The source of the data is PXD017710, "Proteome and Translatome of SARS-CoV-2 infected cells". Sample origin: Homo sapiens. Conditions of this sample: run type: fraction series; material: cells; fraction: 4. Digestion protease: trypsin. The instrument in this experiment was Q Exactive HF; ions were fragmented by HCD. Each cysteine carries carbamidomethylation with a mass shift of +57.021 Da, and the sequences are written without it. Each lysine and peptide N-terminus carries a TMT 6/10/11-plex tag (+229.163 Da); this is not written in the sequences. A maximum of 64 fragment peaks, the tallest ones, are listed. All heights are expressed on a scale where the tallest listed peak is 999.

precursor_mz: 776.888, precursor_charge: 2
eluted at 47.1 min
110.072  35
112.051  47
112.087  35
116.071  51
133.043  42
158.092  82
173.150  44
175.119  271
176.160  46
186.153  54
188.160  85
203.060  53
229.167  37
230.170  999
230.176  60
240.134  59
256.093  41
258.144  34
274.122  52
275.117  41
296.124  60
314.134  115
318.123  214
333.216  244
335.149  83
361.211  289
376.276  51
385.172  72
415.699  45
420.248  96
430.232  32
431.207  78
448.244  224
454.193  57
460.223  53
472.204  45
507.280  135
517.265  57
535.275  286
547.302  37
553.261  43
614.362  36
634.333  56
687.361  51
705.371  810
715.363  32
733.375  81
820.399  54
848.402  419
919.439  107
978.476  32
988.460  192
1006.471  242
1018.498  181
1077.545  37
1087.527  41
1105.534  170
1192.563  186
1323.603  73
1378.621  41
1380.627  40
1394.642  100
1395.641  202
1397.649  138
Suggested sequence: MSSPTDASVICR (prob. 99%)
Molecular formula: C60[13C]4H110N17[15N]O22S2 | Share of listed intensity explained: 82% | Bond coverage: 10 of 11 | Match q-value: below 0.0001 | Protein: Sushi domain-containing protein 2 (SUSD2, Q9UGT4) | Species: Homo sapiens | Observed mass: 1551.761 Da
Peaks accounted for: 230.170 (tag ion), 705.371 (y6), 848.402 (b6), 361.211 (b1), 535.275 (b3), 175.119 (y1), 333.216 (a1), 1006.471 (b8), 448.244 (b2), 318.123 (y2-NH3), 988.460 (b8-H2O), 1192.563 (y11), 1018.498 (y9), 1105.534 (b9), 507.280 (a3), 314.134 (internal PTD), 919.439 (b7), 420.248 (a2), 335.149 (y2), 158.092 (y1-NH3), 733.375 (b5), 431.207 (y3-NH3), 385.172 (internal PTDA), 296.124 (internal PTD-H2O), 240.134 (internal ASV-H2O), 517.265 (b3-H2O), 634.333 (y5), 820.399 (y7), 460.223 (internal SVIC), 274.122 (internal IC), 687.361 (y6-H2O), 472.204 (internal PTDAS), 133.043 (Imm-C(cam)), 1087.527 (b9-H2O), 547.302 (y4), 1077.545 (a9), 112.087 (Imm-R-NH3), 258.144 (internal ASV), 430.232 (b2-H2O), 715.363 (b5-H2O), 978.476 (a8)